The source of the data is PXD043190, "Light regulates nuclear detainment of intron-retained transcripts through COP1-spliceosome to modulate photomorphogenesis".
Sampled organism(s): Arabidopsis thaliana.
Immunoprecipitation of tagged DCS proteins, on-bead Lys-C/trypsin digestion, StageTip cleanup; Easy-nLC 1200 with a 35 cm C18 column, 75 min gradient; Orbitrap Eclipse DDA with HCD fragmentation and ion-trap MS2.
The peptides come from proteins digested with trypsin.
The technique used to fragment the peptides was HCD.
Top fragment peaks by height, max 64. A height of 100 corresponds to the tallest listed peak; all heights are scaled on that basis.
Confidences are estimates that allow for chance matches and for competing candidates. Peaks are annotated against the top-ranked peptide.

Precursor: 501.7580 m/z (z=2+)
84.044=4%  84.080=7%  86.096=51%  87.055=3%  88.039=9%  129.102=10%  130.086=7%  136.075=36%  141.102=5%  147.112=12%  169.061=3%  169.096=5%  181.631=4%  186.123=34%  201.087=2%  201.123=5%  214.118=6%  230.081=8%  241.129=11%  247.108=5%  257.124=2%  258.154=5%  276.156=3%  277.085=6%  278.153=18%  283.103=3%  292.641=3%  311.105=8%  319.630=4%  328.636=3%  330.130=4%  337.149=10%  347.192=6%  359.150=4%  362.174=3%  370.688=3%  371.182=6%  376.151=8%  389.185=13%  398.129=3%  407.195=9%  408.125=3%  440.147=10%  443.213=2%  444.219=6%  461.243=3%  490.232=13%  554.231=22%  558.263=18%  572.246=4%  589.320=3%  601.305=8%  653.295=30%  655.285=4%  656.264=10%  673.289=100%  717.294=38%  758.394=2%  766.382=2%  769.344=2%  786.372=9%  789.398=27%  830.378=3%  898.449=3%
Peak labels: 84.044 -> imm E-H2O | 84.080 -> imm K-NH3 | 86.096 -> imm L/I | 87.055 -> a1 | 129.102 -> y1-H2O | 130.086 -> y1-NH3 | 147.112 -> y1 | 186.123 -> a2 | 214.118 -> b2 | 276.156 -> y2 | 330.130 -> internal-AEE | 347.192 -> y3 | 443.213 -> internal-AEEI | 589.320 -> y5 | 789.398 -> y7
ID: NVAEEIAEK
Confidence: 95%
Other contenders: none in contention
Modified residues: none
Chemical formula: C42H71N11O17
Calculated monoisotopic mass: 1001.5029 Da
Intensity explained: 26%
Cleavages seen: 5 of 8
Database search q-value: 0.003
Residues whose order the peaks leave open: N1-V2, A3-E4, E5-I6
Another precursor seems to contribute: TREGNDLYM(ox)EMK [z=3] - 258.154 -> b2 | 278.153 -> y2 | 407.195 -> y3 | 444.219 -> b4 | 554.231 -> y4 | 558.263 -> b5 | 673.289 -> b6 | 717.294 -> y5 | 786.372 -> b7 | 830.378 -> y6